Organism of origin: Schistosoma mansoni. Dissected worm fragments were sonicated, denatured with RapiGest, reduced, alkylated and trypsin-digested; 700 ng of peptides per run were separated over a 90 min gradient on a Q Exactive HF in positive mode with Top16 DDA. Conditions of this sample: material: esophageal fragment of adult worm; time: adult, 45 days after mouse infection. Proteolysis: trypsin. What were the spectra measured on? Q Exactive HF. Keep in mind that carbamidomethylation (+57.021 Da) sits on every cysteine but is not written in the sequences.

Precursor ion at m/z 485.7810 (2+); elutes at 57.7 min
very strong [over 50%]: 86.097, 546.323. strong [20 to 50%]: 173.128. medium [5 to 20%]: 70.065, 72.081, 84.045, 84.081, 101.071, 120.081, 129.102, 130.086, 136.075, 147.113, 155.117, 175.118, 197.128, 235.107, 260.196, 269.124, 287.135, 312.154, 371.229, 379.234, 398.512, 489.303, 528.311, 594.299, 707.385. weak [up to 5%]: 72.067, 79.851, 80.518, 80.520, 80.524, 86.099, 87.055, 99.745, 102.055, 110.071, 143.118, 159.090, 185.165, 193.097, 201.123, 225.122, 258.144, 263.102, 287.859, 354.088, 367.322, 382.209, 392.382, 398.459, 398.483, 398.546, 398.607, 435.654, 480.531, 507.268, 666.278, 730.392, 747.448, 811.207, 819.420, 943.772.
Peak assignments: 147.113 -> y1 +K, 260.196 -> y2 +L, 489.303 -> y4 +TQ, 546.323 -> y5 +G, 225.122 -> b2 +[Gln->pyro-Glu]-QL, 312.154 -> b3 +S, 129.102 -> y1-H2O, 130.086 -> y1-NH3, 371.229 -> y3-NH3, 528.311 -> y5-H2O, 84.045 -> a1, 197.128 -> a2, 173.128 -> internal LS-CO, 201.123 -> internal LS, 258.144 -> internal SIG, 269.124 -> internal GTQ-H2O, 287.135 -> internal GTQ, 84.081 -> imm(K-NH3), 86.097 -> imm(L/I), 101.071 -> imm(Q)
First choice: [Gln->pyro-Glu]-QLSIGTQLK
Match confidence: 99%
Other candidates: none
Mods: cyclisation to pyroglutamate on the N-terminus
Elemental formula: C43H75N11O14
Calculated mass: 969.5495 Da
Precursor error: -2.1 ppm
Matched intensity: 62%
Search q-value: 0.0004
Precursor neutral mass: 969.547 Da